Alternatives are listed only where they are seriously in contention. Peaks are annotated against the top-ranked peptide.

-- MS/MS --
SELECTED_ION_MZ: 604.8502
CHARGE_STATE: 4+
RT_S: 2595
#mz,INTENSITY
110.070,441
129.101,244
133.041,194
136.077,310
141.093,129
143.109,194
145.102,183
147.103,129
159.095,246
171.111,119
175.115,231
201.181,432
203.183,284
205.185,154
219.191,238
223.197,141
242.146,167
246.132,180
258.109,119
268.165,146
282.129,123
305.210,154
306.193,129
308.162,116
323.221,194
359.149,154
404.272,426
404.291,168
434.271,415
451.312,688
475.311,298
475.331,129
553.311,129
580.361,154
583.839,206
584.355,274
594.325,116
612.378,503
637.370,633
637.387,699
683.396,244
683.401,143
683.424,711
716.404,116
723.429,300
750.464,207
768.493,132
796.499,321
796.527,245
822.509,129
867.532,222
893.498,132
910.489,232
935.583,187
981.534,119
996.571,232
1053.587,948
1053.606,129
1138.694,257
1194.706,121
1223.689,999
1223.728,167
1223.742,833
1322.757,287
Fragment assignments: y1 at 451.312, y2 at 580.361, y3 at 637.387, y4 at 750.464, y5 at 910.489, y6 at 981.534, b2 at 475.311, b3 at 612.378, b4 at 683.424, b5 at 796.499, b6 at 867.532, b6^2 at 434.271, b7 at 996.571, b8 at 1053.606, b9^2 at 583.839, b10 at 1223.689, b11 at 1322.757, internal AEG at 258.109, immonium H at 110.070, intact tag at 305.210
Suggested sequence: [iTRAQ8plex]-VAHALAEGLGVIAC[Carbamidomethyl]IGEK[iTRAQ8plex] (99%)
Mods: an iTRAQ 8-plex tag on the N-terminus, carbamidomethylation on C14 and an iTRAQ 8-plex tag on K18; Precursor error: -2.2 ppm; Matched intensity: 41%; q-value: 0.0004; From protein: Triosephosphate isomerase (USP5, A0ABI7XRR2); Location: 955-972; Taxon: Felis catus; Observed mass: 2415.372 Da

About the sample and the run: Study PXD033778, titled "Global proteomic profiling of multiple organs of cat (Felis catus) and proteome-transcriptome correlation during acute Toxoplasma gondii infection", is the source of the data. The sample is from Felis catus. Conditions of this sample: time: 7 days post-infection. Digestion protease: trypsin. Spectrometer: TripleTOF 5600.